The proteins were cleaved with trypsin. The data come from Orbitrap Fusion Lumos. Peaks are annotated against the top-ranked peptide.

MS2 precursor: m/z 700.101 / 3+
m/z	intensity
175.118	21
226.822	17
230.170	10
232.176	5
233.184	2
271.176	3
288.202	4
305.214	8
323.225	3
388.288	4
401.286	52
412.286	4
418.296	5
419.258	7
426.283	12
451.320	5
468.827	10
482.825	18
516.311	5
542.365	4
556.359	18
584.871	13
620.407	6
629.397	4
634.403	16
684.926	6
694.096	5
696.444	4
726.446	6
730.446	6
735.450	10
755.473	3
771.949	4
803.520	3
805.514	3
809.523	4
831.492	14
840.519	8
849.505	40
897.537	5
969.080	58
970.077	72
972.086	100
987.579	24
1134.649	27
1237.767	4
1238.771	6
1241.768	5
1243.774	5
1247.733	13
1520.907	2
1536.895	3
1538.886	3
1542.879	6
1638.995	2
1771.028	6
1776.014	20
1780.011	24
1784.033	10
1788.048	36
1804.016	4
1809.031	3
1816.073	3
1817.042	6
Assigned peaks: [(175.12, "y1"), (288.20, "y2"), (401.29, "y3"), (516.31, "y4"), (629.40, "y5"), (730.45, "y6"), (831.49, "y7"), (987.58, "y9"), (1134.65, "y10"), (1247.73, "y11"), (840.52, "y12++"), (419.26, "b1"), (426.28, "b2++"), (482.83, "b3++"), (556.36, "b4++"), (584.87, "b5++"), (634.40, "b6++"), (684.93, "b7++"), (735.45, "b8++"), (849.51, "b10++"), (271.18, "y2-NH3"), (726.45, "b8-H2O++"), (897.54, "b11-NH3++"), (694.10, "p-H2O+++"), (305.21, "whole tag")]
Matches: {"(tmtpro)-NK(tmtpro)LFGVTTLDIIR": 0.99}
Elemental formula: C84[13C]14H166N20[15N]4O25
Monoisotopic mass: 2097.2807 Da
Share of listed intensity explained: 42%